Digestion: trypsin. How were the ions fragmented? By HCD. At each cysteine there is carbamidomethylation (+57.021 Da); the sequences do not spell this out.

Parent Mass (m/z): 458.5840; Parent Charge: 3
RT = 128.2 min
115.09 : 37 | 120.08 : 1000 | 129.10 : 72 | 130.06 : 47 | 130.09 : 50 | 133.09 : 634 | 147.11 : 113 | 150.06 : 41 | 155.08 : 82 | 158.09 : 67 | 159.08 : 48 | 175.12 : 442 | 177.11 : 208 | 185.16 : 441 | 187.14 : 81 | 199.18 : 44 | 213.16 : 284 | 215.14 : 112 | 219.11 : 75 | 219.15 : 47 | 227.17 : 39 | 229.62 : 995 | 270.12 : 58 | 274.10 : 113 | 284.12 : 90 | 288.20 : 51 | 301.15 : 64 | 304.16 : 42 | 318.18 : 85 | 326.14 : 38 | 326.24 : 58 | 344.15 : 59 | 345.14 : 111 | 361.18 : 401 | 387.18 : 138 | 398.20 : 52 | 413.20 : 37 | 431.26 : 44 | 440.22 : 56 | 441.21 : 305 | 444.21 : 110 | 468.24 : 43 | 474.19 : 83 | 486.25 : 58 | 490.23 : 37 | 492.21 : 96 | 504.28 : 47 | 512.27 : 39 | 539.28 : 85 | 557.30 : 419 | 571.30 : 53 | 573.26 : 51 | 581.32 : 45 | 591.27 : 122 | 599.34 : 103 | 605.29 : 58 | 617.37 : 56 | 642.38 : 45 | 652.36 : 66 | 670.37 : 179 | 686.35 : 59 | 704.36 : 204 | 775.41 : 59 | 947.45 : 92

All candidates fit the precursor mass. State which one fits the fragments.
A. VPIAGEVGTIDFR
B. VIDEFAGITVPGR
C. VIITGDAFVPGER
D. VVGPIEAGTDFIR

C = VIITGDAFVPGER. Totals of matched b and y ions: 2 for A, 2 for B, 12 for C and 2 for D.

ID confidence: 99%
Fragment matches:
120.08: F immonium
155.08: PG internal
158.09: y1-NH3
159.08: TG internal
175.12: y1
185.16: a2
187.14: IT-CO internal
199.18: II-CO internal
213.16: b2
215.14: IT internal
219.11: AF internal
227.17: II internal
229.62: y4 2+
274.10: TGD internal
284.12: PGE internal
304.16: y2
318.18: AFV internal
326.24: b3
344.15: y3-NH3
345.14: TGDA internal
361.18: y3
387.18: ITGD internal
440.22: y4-H2O
441.21: y4-NH3
557.30: y5
581.32: b6-H2O
599.34: b6
642.38: a7
652.36: b7-H2O
670.37: b7
704.36: y6
775.41: y7
947.45: y9